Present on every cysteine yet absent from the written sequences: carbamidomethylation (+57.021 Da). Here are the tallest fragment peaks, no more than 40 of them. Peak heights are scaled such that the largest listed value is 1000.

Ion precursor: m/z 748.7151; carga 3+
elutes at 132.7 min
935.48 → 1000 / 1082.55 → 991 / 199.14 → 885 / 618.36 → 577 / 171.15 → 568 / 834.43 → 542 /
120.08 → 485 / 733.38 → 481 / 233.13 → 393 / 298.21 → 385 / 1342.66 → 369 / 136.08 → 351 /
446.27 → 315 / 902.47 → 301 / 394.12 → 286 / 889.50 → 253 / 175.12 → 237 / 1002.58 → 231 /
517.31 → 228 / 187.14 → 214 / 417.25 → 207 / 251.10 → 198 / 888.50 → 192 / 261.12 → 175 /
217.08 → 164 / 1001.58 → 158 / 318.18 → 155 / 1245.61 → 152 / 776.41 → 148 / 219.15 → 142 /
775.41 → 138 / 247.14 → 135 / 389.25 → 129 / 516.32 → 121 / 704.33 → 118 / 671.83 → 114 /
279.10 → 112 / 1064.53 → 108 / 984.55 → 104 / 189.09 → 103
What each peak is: y1 +R = 175.12, y3 +TL = 389.25, y4 +G = 446.27, y5 +A = 517.31, y6 +T = 618.36, y7 +D = 733.38, y8 +T = 834.43, y9 +T = 935.48, y10 +F = 1082.55, y11 +Y = 1245.61, y12 +P = 1342.66, y12 2+ = 671.83, b2 +VV = 199.14, b3 +V = 298.21, b5 +FA = 516.32, b10 = 902.47, y10-H2O = 1064.53, a2 = 171.15, int TD-CO = 189.09, int TD = 217.08, int VF-CO = 219.15, int PY-CO = 233.13, int VF = 247.14, int PY = 261.12, int VFA = 318.18, int VVFA = 417.25, Imm-F = 120.08, Imm-Y = 136.08
What it could be:
- VVVFAGGTGNPYFTTDTAGTLR	99%
Share of listed intensity explained: 82%
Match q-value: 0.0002
Observed mass: 2243.123 Da
Order not fixed by the main ion series: F4-A5, G6-N10, T20-L21

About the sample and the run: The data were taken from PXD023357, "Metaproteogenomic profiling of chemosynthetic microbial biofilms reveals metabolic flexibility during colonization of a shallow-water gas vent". Sample details: organism: microbial mat metagenome (Epsilon- and Gammaproteobacteria); material: filamentous microbial biofilm; setting: shallow-water marine gas vent, about 3 m depth; extract: total protein, Laemmli buffer and urea, in-gel trypsin digest; method: label-free nanoLC-MS/MS, C18, Q Exactive HF, data-dependent acquisition. Proteolysis: trypsin.